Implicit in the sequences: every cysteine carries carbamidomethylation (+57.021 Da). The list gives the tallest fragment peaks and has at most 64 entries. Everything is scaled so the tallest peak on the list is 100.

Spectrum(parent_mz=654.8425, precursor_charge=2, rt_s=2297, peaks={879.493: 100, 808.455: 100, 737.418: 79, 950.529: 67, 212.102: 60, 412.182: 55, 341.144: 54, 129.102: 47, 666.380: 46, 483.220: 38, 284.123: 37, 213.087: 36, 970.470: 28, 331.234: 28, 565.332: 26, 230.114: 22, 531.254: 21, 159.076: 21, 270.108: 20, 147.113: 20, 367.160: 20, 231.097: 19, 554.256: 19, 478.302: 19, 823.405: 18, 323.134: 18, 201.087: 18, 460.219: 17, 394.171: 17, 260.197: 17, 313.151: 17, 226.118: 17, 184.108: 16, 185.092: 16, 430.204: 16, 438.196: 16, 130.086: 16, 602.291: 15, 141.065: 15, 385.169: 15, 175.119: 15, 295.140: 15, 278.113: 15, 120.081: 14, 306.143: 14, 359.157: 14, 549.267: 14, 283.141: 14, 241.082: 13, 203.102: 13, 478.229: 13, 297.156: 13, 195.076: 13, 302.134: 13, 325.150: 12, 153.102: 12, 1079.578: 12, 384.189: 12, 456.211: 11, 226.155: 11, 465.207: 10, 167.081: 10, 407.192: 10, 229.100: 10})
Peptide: AGTEAAAATSFAIK
How sure: 99%
Other contenders: none in contention
Mods: none | Molecular formula: C57H93N15O20 | Calculated monoisotopic mass: 1307.6721 Da | Precursor mass error: -1.3 ppm | Backbone bonds with an ion: 11 of 13 | Protein match: Kallistatin (SERPINA4, P29622) | Position in protein: 373-386 | Measured neutral mass: 1307.670 Da | Order not fixed by the main ion series: A1-T3
Explained peaks:
147.113 → y1
260.197 → y2
331.234 → y3
478.302 → y4
565.332 → y5
666.380 → y6
737.418 → y7
808.455 → y8
879.493 → y9
950.529 → y10
1079.578 → y11
230.114 → b3
359.157 → b4
129.102 → y1-H2O
130.086 → y1-NH3
212.102 → b3-H2O
341.144 → b4-H2O
412.182 → b5-H2O
483.220 → b6-H2O
554.256 → b7-H2O
141.065 → internal GT-H2O
159.076 → internal GT
201.087 → internal EA
203.102 → internal TE-CO
213.087 → internal TE-H2O
231.097 → internal TE
284.123 → internal TEA-H2O
302.134 → internal TEA
306.143 → internal SFA
407.192 → internal ATSF
120.081 → imm(F)

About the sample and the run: Sample source (organism): Homo sapiens. For these spectra the fragmentation method was HCD.